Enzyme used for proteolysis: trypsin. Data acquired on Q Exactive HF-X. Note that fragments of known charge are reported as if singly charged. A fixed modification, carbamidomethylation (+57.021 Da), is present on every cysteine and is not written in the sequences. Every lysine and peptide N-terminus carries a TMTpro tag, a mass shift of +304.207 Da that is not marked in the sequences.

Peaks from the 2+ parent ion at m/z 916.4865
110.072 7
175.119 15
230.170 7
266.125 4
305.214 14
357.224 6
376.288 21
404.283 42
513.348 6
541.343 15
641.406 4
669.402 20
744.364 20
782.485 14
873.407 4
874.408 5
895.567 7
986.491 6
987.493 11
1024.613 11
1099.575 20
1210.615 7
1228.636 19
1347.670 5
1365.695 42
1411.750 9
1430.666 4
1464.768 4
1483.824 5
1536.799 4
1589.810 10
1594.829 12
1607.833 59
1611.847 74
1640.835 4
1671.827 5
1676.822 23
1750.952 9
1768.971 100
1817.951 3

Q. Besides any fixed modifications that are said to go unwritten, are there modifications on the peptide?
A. Yes, this peptide carries oxidation on M12.

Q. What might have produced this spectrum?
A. VHQILEGSNEVM(ox)R
ID confidence: 99%

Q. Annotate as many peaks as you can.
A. [(175.119, "y1"), (404.283, "b1"), (541.343, "b2"), (669.402, "b3"), (782.485, "b4"), (895.567, "b5"), (1024.613, "b6"), (1411.750, "b10"), (357.224, "y3-64"), (744.364, "y7-64"), (873.407, "y8-64"), (986.491, "y9-64"), (1099.575, "y10-64"), (1640.835, "b12-17"), (376.288, "a1"), (513.348, "a2"), (641.406, "a3"), (110.072, "imm(H)"), (305.214, "cleaved tag")]

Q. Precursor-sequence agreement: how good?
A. The mass error is +0.1 ppm, as the calculated m/z is 916.4864.

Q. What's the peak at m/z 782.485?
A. The ion b4 accounts for m/z 782.485: the first 4 residues (VHQI), charge 1+.

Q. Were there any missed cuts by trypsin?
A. Zero missed sites.